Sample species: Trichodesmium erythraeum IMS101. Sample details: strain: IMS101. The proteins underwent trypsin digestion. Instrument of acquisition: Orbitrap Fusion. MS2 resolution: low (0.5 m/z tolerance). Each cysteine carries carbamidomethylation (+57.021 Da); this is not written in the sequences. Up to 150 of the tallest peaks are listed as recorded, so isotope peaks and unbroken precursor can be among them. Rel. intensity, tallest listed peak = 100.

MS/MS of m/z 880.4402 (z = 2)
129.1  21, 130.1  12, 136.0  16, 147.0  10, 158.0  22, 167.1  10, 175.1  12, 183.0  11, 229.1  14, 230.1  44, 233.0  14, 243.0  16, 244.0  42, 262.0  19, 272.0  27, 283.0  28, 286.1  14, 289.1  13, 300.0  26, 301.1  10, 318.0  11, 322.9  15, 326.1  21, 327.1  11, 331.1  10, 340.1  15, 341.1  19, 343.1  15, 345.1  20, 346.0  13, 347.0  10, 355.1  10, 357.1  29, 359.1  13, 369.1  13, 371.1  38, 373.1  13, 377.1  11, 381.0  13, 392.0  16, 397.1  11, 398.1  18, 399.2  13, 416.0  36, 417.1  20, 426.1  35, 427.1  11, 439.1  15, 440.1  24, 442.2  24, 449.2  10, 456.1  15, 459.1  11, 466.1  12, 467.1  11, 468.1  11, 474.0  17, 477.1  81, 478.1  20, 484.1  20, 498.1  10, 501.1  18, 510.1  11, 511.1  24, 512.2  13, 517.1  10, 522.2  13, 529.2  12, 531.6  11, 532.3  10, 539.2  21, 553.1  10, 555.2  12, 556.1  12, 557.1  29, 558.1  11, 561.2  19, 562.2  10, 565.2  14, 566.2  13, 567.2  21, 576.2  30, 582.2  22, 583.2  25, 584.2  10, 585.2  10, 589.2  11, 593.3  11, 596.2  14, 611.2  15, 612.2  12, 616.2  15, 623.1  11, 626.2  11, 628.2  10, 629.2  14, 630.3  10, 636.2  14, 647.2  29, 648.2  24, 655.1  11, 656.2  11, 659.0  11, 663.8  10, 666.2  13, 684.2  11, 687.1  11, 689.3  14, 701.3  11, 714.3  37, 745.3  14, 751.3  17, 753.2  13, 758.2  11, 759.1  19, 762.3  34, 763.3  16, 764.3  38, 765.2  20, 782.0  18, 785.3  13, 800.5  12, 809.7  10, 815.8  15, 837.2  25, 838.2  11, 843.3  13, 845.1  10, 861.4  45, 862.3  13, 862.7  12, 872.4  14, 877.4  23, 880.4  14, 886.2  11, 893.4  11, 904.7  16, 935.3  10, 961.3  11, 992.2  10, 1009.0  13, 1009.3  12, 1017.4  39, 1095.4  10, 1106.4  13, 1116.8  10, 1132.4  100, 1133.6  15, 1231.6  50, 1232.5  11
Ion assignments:
147.0: y1
244.0: y2-H2O
262.0: y2
283.0: b3-H2O
301.1: b3
359.1: y3-NH3
398.1: b4-H2O
416.0: b4
459.1: y4-H2O
477.1: y4
478.1: y4 isotope
511.1: b5-H2O
529.2: b5
576.2: y5
611.2: b6-NH3
628.2: b6
629.2: y6-H2O
647.2: y6
745.3: y7-NH3
762.3: y7
763.3: y7 isotope
861.4: y8
862.3: y8 isotope
1017.4: y10
1095.4: b11-H2O
1132.4: y11
1133.6: y11 isotope
1231.6: y12
1232.5: y12 isotope
Rank 1: ATQDLVDGVVDAVTNDK (confidence 0.99)
Modifications: none; Theoretical neutral mass: 1758.8636 Da; Error: +1.3 ppm; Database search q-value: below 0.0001